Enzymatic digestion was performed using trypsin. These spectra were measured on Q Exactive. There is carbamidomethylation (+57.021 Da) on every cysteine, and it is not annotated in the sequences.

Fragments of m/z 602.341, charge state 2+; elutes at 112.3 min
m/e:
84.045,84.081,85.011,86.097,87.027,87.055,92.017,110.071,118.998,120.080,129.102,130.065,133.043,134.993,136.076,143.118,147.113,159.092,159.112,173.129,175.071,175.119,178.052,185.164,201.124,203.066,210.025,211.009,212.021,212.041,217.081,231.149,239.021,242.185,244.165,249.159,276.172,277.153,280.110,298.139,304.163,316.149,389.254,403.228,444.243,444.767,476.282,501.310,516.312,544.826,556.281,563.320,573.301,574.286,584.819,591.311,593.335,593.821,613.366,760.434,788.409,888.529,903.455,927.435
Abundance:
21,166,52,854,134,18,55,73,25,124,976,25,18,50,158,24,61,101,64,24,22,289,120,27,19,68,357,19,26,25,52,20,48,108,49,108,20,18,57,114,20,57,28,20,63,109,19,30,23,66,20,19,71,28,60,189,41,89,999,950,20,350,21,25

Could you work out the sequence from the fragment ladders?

Neutral precursor mass: 1202.667 Da, from m/z 602.341 at charge 2+.

y ions in order from the C-terminus, measured from water plus a proton (19.018):
y1 175.119: +156.101 = R
y3 403.228: +228.109 = a gap that fits D + L/I, or E + V, or M + P (order open)
y4 516.312: +113.084 = L/I
y5 613.366: +97.054 = P
y6 760.434: +147.068 = F
y7 888.529: +128.095 = K
Subtracting the last y ion from MH+: 315.15 = a gap that this step does not resolve

Reading from the N-terminal end, the b series starts at a proton (1.007):
b2 203.066: +202.059 = a gap that fits A + M, or D + S (order open)
b3 316.149: +113.083 = L/I
b4 444.243: +128.094 = K
b5 591.311: +147.068 = F

These steps get as far as (202.059 Da)LKFPL(228.109 Da)R, leaving the gaps open. Read L as L or I.

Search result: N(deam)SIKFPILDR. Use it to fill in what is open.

The gap of 202.059 is N(deam)S, calculated 202.059.
The gap of 228.109 is LD, calculated 228.111.
Its calculated mass is 1202.666 Da, and the precursor gives 1202.667.

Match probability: 99%
Fragment matches: y5 = 613.366; y6 = 760.434; Imm-L/I = 86.097; y7 = 888.529; y1 = 175.119; b5 = 591.311; Imm-K-NH3 = 84.081; Imm-F = 120.080; b3-H2O = 298.139; y7++ = 444.767; int(IK) = 242.185; parent-NH3++ = 593.821; b5-H2O = 573.301; b2 = 203.066; y9++ = 544.826; b4 = 444.243; b3 = 316.149; parent-H2O++ = 593.335; y8++ = 501.310; int(IKF) = 389.254; b5-NH3 = 574.286; int(SI-CO) = 173.129; y4 = 516.312; a2 = 175.071; int(KF) = 276.172; y3 = 403.228; int(SI) = 201.124; a5 = 563.320